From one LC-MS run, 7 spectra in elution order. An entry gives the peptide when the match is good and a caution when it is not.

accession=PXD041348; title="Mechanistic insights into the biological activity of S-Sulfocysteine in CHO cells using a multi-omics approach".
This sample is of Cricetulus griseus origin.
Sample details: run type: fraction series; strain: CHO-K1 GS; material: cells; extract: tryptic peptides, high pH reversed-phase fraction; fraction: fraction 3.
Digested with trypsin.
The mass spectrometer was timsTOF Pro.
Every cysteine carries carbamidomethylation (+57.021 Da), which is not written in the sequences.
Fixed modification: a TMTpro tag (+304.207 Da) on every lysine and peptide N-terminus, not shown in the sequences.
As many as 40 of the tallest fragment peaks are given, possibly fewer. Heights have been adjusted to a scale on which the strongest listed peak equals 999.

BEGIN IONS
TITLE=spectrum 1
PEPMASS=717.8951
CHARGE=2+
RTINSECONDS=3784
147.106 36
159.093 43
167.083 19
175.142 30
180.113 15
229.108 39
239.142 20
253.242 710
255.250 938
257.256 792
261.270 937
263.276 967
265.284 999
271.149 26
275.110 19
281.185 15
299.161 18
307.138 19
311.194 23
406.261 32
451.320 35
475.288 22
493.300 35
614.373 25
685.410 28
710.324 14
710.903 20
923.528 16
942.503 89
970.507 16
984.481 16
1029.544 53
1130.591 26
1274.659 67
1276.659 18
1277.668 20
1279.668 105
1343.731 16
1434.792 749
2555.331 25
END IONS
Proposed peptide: TSPCAYK (80%)
Annotated peaks: 451.32 = y1, 614.37 = y2, 685.41 = y3, 942.50 = y5, 1029.54 = y6, 406.26 = b1, 493.30 = b2, 984.48 = b6, 475.29 = b2-H2O, 1434.79 = precursor

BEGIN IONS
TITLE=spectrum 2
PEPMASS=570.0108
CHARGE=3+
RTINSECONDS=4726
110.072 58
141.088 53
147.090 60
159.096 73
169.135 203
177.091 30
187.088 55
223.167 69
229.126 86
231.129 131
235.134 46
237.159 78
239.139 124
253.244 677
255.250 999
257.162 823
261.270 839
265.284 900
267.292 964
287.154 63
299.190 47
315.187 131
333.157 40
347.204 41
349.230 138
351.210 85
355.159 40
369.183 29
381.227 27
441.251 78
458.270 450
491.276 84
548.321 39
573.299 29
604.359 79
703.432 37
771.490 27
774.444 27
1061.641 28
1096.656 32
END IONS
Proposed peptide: ADIVKDPVSR (70%)
Annotated peaks: 458.27 = y4, 573.30 = y5, 287.15 = y5 2+, 491.28 = b2, 604.36 = b3, 703.43 = b4, 441.25 = y4-NH3

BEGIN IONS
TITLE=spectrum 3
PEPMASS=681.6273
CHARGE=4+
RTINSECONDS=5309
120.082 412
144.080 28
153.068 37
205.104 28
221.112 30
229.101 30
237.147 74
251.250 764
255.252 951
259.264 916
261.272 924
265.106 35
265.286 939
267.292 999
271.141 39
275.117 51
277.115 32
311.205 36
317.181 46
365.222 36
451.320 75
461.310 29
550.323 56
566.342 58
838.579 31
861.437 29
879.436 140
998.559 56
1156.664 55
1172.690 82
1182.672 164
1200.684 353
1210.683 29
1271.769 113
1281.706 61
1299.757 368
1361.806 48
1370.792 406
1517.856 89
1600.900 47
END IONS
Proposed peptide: KTCTTVAFT(-18.01)QVNSEDK (85%)
Annotated peaks: 451.32 = y1, 566.34 = y2, 550.32 = b4 2+, 1200.68 = b5, 1299.76 = b6, 1370.79 = b7, 1517.86 = b8, 1600.90 = b9, 879.44 = y5-NH3, 1182.67 = b5-H2O, 1172.69 = a5, 120.08 = Imm-F

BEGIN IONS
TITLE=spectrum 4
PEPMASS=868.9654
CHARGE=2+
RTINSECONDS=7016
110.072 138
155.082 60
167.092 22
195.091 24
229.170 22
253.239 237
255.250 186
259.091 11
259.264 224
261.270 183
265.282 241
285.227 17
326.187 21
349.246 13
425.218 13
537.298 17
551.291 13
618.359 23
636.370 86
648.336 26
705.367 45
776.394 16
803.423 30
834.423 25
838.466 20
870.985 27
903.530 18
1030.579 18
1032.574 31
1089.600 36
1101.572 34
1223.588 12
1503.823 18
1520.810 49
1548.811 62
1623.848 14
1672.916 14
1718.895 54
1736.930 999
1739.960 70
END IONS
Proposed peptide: MTVPGLEGPPQHGL (99%)
Annotated peaks: 326.19 = y3, 551.29 = y5, 648.34 = y6, 705.37 = y7, 834.42 = y8, 1101.57 = y11, 537.30 = b2, 636.37 = b3, 903.53 = b6, 1032.57 = b7, 1089.60 = b8, 1548.81 = b12, 803.42 = b13 2+, 618.36 = b3-H2O, 1736.93 = precursor, 110.07 = Imm-H

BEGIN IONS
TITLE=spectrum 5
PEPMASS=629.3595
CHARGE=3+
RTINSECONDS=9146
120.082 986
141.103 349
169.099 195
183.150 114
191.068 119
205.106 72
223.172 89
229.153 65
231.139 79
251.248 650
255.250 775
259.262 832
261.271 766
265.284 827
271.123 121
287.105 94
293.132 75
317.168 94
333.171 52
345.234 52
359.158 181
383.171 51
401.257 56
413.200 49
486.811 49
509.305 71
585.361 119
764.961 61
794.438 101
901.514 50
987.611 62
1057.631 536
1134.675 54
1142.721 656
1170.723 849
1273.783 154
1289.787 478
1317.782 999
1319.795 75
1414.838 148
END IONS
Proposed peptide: ERPISLGIFPLPAGD (55%)
Annotated peaks: 191.07 = y2, 359.16 = y4, 1057.63 = b7, 1170.72 = b8, 1317.78 = b9, 1414.84 = b10, 1142.72 = a8, 1289.79 = a9, 120.08 = Imm-F

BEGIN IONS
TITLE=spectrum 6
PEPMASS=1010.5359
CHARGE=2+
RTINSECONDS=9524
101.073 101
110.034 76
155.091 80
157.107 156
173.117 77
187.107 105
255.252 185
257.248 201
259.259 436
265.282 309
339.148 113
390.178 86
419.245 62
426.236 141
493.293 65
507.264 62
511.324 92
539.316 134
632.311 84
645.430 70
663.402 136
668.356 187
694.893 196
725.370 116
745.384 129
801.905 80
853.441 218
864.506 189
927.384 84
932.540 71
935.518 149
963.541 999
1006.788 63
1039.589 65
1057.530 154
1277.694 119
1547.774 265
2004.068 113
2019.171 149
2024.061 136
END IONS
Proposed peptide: STGLNSVPSQILEGQW (85%)
Annotated peaks: 390.18 = y3, 632.31 = y5, 745.38 = y6, 1057.53 = y9, 493.29 = b2, 663.40 = b4, 963.54 = b7, 426.24 = int(PSQI), 539.32 = int(PSQIL), 668.36 = int(PSQILE)

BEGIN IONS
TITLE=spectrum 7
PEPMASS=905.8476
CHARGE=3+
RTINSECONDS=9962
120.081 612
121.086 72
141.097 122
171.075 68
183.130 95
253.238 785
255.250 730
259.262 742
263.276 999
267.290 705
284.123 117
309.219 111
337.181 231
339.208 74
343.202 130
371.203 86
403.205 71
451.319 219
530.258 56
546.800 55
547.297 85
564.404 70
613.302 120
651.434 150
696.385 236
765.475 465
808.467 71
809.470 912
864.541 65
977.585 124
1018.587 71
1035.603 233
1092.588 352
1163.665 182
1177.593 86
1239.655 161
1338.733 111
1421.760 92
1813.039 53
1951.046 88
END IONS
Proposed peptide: YIDIPADFVTLQGNVNSIK (99%)
Annotated peaks: 451.32 = y1, 564.40 = y2, 651.43 = y3, 765.48 = y4, 864.54 = y5, 1035.60 = y7, 1163.67 = y8, 696.39 = b3, 809.47 = b4, 1092.59 = b7, 1239.66 = b8, 1338.73 = b9, 1951.05 = b15, 1018.59 = y7-NH3, 1421.76 = b10-H2O, 284.12 = int(PAD), 530.26 = int(PADFV), 120.08 = Imm-F, 121.09 = Imm-F isotope